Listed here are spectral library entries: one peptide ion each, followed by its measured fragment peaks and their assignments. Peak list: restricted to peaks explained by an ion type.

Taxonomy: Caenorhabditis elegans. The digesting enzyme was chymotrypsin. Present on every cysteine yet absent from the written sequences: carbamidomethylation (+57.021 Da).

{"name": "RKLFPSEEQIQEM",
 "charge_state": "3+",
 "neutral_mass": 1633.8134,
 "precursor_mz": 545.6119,
 "peaks": {"150.059": [0.416, "y1"], "167.082": [0.194, "int(PS-H2O)"], "185.092": [0.059, "int(PS)"], "240.098": [0.071, "int(EQ-H2O)"], "242.150": [0.041, "int(QI)"], "258.109": [0.115, "int(EQ)"], "261.091": [0.469, "y2-H2O"], "279.101": [0.048, "y2"], "285.204": [0.031, "b2"], "296.125": [0.039, "int(PSE-H2O)"], "314.135": [0.047, "int(PSE)"], "389.150": [0.069, "y3-H2O"], "398.288": [0.063, "b3"], "420.738": [0.054, "b7-H2O²⁺"], "443.179": [0.068, "int(PSEE)"], "571.237": [0.105, "int(PSEEQ)"], "642.409": [0.028, "b5"], "684.321": [0.034, "int(PSEEQI)"], "729.443": [0.044, "b6"], "830.491": [0.029, "a7"], "840.469": [0.031, "b7-H2O"], "858.485": [0.281, "b7"], "959.533": [0.066, "a8"], "987.527": [0.564, "b8"], "1087.590": [0.244, "a9"], "1097.576": [0.123, "b9-H2O"], "1115.586": [1.000, "b9"], "1200.674": [0.164, "a10"], "1228.669": [0.130, "b10"]}}
P(correct): 99%